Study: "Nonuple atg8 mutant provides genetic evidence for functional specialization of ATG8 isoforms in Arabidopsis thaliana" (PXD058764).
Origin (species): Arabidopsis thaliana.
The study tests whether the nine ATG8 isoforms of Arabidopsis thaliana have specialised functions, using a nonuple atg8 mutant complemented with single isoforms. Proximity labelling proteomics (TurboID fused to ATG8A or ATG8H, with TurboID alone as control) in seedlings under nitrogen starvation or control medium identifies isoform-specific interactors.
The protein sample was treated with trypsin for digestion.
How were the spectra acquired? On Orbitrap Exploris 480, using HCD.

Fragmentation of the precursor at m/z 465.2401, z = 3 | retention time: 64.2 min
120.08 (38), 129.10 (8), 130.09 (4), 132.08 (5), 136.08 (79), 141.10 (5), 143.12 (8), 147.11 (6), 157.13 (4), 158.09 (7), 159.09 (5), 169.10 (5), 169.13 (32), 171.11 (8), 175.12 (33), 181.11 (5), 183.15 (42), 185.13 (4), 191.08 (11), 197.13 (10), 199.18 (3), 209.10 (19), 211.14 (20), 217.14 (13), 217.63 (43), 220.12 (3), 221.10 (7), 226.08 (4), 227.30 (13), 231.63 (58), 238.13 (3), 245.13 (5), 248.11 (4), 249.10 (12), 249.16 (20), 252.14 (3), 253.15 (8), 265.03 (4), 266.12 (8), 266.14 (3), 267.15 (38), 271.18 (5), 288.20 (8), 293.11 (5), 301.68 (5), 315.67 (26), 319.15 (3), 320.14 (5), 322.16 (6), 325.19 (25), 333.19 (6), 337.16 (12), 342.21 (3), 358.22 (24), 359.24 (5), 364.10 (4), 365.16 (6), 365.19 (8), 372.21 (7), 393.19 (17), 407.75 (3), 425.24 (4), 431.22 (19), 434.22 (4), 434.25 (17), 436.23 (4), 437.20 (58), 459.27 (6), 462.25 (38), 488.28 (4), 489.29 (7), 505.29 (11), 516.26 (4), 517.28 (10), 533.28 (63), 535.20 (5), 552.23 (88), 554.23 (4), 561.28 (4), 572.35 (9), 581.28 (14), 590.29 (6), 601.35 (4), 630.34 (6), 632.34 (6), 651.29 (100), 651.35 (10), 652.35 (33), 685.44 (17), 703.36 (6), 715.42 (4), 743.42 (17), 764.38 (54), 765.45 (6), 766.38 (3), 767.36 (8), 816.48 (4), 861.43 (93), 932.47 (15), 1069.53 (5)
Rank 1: PVQHAPLVDC(+45.99)IR - 99%
Modified residues: methylthio (MMTS) blocking on C10; Elemental formula: C60H100N18O16S2; Theoretical neutral mass: 1392.7006 Da; Backbone bonds with an ion: 10 of 11; Precursor neutral mass: 1392.698 Da; Order taken from the database: P1-V2
Fragment matches: AP-28 internal at 141.10; y1-17 at 158.09; AP internal at 169.10; a2 at 169.13; y1 at 175.12; HA-28 internal at 181.11; PL-28 internal at 183.15; b2 at 197.13; HA internal at 209.10; PL internal at 211.14; b4(2+) at 231.63; QH-28 internal at 238.13; DC(+45.99) internal at 265.03; QH internal at 266.12; b5(2+) at 267.15; y2-17 at 271.18; y2 at 288.20; b6(2+) at 315.67; b3 at 325.19; QHA internal at 337.16; VDC(+45.99) internal at 364.10; VQH internal at 365.19; b7(2+) at 372.21; PLVD internal at 425.24; y7(2+) at 431.22; QHAP internal at 434.22; a4 at 434.25; VQHA internal at 436.23; y3 at 437.20; b4 at 462.25; a5 at 505.29; b5-17 at 516.26; b5 at 533.28; y4-17 at 535.20; y4 at 552.23; y10-18(2+) at 590.29; b6 at 630.34; y5 at 651.29; a7 at 715.42; b7 at 743.42; y6 at 764.38; y7 at 861.43; y8 at 932.47; y9 at 1069.53